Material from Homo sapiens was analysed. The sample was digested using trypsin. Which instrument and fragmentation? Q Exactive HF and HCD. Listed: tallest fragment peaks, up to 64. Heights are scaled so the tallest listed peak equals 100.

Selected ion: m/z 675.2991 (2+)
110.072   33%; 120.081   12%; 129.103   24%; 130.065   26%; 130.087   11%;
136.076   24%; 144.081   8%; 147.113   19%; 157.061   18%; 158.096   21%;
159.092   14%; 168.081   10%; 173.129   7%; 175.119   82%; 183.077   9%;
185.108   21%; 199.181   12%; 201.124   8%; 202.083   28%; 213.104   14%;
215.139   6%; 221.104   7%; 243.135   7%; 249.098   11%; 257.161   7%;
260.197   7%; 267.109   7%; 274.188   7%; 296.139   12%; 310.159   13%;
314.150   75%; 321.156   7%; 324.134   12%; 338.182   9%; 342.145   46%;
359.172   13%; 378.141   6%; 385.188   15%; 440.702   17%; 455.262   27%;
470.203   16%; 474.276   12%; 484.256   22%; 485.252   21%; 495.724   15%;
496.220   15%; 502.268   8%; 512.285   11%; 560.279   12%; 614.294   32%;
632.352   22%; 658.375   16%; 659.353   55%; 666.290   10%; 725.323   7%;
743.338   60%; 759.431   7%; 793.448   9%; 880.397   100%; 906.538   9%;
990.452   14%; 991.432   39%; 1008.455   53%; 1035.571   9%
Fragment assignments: 175.119 -> y1+ +R; 338.182 -> y2+ +Y; 485.252 -> y3+ +F; 614.294 -> y4+ +E; 743.338 -> y5+ +E; 880.397 -> y6+ +H; 440.702 -> y6++; 1008.455 -> y7+ +Q; 342.145 -> b2+ +[Delta:H(2)C(2)]-EW; 470.203 -> b3+ +Q; 321.156 -> y2-NH3+; 725.323 -> y5-H2O+; 990.452 -> y7-H2O+; 991.432 -> y7-NH3+; 495.724 -> y7-H2O++; 496.220 -> y7-NH3++; 324.134 -> b2-H2O+; 314.150 -> a2+; 666.290 -> prec-H2O++; 249.098 -> internal-HE-H2O; 267.109 -> internal-HE; 110.072 -> imm H; 120.081 -> imm F; 136.076 -> imm Y; 159.092 -> imm W
Sequences that fit:
- [Delta:H(2)C(2)]-EWQHEEFYR | 0.90
Modifications: an acetaldehyde adduct on the N-terminus
Calculated mass: 1348.5836 Da
Precursor error: -0.0 ppm
Cleavages seen: 7 of 8
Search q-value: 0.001
Protein match: Heat shock protein 75 kDa, mitochondrial (TRAP1, Q12931)
Species: Homo sapiens
Order taken from the database: E1-W2